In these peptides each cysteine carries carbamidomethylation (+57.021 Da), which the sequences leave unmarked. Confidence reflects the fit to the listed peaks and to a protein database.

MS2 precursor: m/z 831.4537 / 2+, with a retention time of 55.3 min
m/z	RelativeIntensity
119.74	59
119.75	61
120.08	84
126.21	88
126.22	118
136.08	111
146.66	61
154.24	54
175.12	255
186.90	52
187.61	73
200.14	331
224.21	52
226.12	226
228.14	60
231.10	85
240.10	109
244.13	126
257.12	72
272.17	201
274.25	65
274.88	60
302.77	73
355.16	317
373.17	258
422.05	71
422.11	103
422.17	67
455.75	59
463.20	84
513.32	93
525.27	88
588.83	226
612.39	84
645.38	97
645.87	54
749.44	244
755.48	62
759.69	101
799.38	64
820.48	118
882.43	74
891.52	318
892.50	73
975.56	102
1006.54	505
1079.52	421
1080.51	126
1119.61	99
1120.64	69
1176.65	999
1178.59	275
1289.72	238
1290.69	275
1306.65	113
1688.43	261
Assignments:
- 175.12: y1
- 200.14: internal VQ-28
- 226.12: b3-18
- 228.14: internal VQ
- 231.10: internal TE
- 244.13: b3
- 272.17: y2
- 355.16: b4-18
- 373.17: b4
- 513.32: y4
- 525.27: b6-18
- 588.83: y11^2
- 612.39: y5
- 645.38: y12^2
- 749.44: y6
- 820.48: y7
- 891.52: y8
- 1006.54: y9
- 1119.61: y10
- 1176.65: y11
Assignment: AATEIGIDAAHVQLPR (confident)
Modifications: none
Elemental formula: C72H120N22O23
Calculated monoisotopic mass: 1660.8897 Da
Error: +1.9 ppm
Share of listed intensity explained: 55%
Cleavages seen: 12 of 15

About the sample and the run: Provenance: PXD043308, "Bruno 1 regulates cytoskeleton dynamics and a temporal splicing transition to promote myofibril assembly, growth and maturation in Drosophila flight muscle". The sample originates from Drosophila melanogaster. The sample: material: flight muscle. Proteolysis was carried out with trypsin. Data were collected with HCD fragmentation on Q Exactive HF.